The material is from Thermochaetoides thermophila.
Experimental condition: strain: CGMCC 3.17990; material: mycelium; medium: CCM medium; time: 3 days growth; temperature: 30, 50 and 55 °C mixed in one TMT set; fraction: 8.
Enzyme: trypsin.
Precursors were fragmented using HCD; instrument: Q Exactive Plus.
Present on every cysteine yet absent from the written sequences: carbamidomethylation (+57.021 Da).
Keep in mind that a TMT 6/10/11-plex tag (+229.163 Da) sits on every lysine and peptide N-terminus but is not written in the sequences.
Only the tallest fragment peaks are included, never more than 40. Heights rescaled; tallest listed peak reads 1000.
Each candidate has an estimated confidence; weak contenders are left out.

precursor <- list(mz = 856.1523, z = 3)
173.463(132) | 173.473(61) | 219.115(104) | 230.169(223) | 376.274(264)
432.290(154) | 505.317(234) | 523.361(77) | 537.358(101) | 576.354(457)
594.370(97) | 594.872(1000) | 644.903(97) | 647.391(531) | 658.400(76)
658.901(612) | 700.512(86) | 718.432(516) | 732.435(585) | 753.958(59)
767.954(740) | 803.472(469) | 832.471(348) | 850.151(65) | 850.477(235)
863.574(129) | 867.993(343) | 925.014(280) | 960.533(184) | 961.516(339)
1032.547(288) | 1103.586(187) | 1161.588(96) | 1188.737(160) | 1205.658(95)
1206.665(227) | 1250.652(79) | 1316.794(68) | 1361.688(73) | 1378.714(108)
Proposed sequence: LKYPLDQFAAENAAAEK
P(correct): 99%
Close rivals: none in contention
PTMs: only the fixed ones | Calculated monoisotopic mass: 2565.4411 Da | Precursor error: -2.4 ppm | Backbone bonds with an ion: 14 of 16 | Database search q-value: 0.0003 | Source protein: 4-aminobutyrate aminotransferase (CTHT_0025770, G0S677) | Residues: 261-277 | Organism: Chaetomium thermophilum | Observed mass: 2565.435 Da | Residues the ladder does not order: L1-K2, P4-L5
Peak annotations:
  230.17 tag ion
  376.27 y1
  432.29 b3^2
  505.32 y2
  537.36 b5^2
  576.35 y3
  594.87 b6^2
  647.39 y4
  658.90 b7^2
  700.51 b2
  718.43 y5
  732.44 b8^2
  767.95 b9^2
  803.47 b10^2
  832.47 y6
  850.15 parent-H2O^3
  850.48 parent-NH3^3
  863.57 b3
  867.99 b11^2
  925.01 b12^2
  960.53 b13^2
  961.52 y7
  1032.55 y8
  1103.59 y9
  1188.74 b6
  1250.65 y10
  1316.79 b7
  1361.69 y11-NH3
  1378.71 y11